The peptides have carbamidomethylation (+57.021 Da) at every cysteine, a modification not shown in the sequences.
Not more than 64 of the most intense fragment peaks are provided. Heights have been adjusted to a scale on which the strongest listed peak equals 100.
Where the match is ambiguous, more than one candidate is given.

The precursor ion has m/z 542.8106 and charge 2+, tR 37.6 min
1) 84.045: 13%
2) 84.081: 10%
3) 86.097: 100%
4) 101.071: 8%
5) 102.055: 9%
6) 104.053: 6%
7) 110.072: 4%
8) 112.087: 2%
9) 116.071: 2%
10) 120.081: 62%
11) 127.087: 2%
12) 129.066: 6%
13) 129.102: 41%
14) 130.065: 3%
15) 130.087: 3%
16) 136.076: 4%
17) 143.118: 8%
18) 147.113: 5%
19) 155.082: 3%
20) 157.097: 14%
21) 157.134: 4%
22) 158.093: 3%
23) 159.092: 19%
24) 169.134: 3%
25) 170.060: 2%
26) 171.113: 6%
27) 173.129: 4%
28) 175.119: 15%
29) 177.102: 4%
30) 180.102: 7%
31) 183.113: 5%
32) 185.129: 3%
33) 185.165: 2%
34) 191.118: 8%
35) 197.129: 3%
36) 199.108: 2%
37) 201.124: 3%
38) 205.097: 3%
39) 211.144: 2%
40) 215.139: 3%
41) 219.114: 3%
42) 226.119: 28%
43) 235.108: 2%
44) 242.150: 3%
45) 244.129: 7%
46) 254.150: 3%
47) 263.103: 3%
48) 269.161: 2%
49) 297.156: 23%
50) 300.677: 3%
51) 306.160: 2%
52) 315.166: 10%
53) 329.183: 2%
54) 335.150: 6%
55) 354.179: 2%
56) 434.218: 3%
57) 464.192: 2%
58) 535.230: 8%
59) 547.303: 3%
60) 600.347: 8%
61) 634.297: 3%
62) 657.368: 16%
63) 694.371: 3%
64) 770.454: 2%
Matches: {"[Carbamyl]-ISALGPGGLTR": "90%"}
Modifications: carbamylation on the N-terminus
Formula: C46H81N15O15
Theoretical neutral mass: 1083.6037 Da
Mass error: +2.8 ppm
Matched intensity: 56%
Bonds covered: 6 of 10
Protein's organism: Vibrio anguillarum
Neutral mass: 1083.607 Da
Residues whose order the peaks leave open: P6-T10
Assigned peaks: L/I immonium = 86.097; a1 = 129.102; b2-H2O = 226.119; b3-H2O = 297.156; y7 = 657.368; y1 = 175.119; b1 = 157.097; b3 = 315.166; internal LG-CO = 143.118; y6 = 600.347; b2 = 244.129; internal LG = 171.113; internal AL-CO = 157.134; y6^2 = 300.677; internal LT-H2O = 197.129; internal ALG = 242.150; internal LT = 215.139; internal AL = 185.129; y1-NH3 = 158.093; internal GP = 155.082; internal GP-CO = 127.087; internal SALG = 329.183; R-NH3 immonium = 112.087; y8 = 770.454

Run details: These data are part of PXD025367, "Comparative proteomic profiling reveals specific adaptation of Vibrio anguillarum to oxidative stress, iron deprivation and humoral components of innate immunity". Source species: Vibrio anguillarum. Protease: trypsin. The fragmentation method was HCD, and the measurements were made on Q Exactive.